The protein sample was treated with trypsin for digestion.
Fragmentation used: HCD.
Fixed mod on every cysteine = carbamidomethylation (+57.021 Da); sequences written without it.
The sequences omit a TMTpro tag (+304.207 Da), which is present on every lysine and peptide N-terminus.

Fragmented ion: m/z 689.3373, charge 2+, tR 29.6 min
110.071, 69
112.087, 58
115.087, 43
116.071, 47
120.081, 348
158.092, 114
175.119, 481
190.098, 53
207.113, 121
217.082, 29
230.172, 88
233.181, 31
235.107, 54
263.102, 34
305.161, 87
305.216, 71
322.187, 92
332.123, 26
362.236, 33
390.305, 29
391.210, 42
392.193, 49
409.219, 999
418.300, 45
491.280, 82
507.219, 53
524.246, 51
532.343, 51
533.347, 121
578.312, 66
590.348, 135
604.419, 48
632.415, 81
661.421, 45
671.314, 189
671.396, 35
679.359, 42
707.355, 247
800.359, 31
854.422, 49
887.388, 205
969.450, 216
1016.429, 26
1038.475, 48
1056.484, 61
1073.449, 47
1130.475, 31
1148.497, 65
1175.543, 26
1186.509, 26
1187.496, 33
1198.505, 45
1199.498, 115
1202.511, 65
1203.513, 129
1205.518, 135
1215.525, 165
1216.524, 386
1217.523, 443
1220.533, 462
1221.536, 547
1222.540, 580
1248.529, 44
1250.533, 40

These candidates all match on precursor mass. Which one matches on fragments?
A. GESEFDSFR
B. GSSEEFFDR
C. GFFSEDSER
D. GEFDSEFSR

A = GESEFDSFR.

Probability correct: 99%
What each peak is: 112.087 -> Imm-R-NH3, 120.081 -> Imm-F, 158.092 -> y1-NH3, 175.119 -> y1, 207.113 -> int SF-CO, 217.082 -> int ES, 235.107 -> int SF, 263.102 -> int FD, 305.161 -> y2-NH3, 305.216 -> tag ion, 322.187 -> y2, 362.236 -> b1, 391.210 -> y3-H2O, 392.193 -> y3-NH3, 409.219 -> y3, 491.280 -> b2, 507.219 -> y4-NH3, 524.246 -> y4, 578.312 -> b3, 671.314 -> y5, 679.359 -> a4, 707.355 -> b4, 800.359 -> y6, 854.422 -> b5, 887.388 -> y7, 969.450 -> b6, 1016.429 -> y8, 1038.475 -> b7-H2O, 1056.484 -> b7